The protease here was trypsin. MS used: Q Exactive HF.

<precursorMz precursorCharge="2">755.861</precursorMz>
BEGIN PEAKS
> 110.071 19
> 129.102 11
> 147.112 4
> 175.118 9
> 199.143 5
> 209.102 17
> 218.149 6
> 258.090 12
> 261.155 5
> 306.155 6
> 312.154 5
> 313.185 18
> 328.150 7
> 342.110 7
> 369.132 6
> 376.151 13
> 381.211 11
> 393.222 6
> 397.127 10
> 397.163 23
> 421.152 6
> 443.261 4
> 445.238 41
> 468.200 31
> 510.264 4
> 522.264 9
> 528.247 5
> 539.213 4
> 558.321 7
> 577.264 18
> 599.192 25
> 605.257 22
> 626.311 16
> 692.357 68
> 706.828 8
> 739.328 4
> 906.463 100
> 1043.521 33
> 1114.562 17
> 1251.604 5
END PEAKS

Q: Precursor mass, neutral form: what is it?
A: 1509.707 Da; that is (m/z − 1.00728) times 2.

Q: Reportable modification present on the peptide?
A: Yes, namely carbamidomethylation on C2.

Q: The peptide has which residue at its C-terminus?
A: Arginine (R)

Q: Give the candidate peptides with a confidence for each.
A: VC(cam)HAHPTVSEAFR 0.90

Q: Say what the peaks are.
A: [(110.071, "immonium H"), (175.118, "y1"), (209.102, "HA internal"), (306.155, "AHP internal"), (369.132, "C(cam)HA internal"), (393.222, "y3"), (397.163, "b3"), (468.200, "b4"), (522.264, "y4"), (577.264, "a5"), (605.257, "b5"), (626.311, "y11++"), (906.463, "y8"), (1043.521, "y9"), (1114.562, "y10")]

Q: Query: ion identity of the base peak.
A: That's y8 at m/z 906.463, in other words the last 8 residues (PTVSEAFR), charge 1+.

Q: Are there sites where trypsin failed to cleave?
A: Missed sites: 0.